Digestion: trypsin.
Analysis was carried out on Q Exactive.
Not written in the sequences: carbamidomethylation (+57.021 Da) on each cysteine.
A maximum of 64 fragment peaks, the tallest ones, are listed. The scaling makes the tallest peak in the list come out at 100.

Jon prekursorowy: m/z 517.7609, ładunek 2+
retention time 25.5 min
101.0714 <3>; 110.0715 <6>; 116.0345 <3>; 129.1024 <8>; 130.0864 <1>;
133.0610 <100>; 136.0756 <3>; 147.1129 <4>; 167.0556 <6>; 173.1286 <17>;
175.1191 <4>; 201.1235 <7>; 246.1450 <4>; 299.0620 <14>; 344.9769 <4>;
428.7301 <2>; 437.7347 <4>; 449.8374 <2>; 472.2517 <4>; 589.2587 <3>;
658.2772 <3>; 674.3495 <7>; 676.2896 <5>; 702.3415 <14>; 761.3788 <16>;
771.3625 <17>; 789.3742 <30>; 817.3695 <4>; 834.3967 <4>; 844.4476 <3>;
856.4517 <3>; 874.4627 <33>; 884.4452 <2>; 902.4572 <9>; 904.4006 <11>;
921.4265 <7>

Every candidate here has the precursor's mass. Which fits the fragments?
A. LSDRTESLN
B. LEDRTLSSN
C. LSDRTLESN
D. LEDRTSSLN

The answer is A. b and y ions with a match: 9 for A, 3 for B, 6 for C and 6 for D.

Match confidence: 0.99
Assignments:
116.0345,y1-NH3
133.0610,y1
173.1286,a2
201.1235,b2
246.1450,y2
472.2517,b4
674.3495,a6
702.3415,b6
761.3788,a7
771.3625,b7-H2O
789.3742,b7
817.3695,y7-NH3
834.3967,y7
874.4627,a8
884.4452,b8-H2O
902.4572,b8
904.4006,y8-NH3
921.4265,y8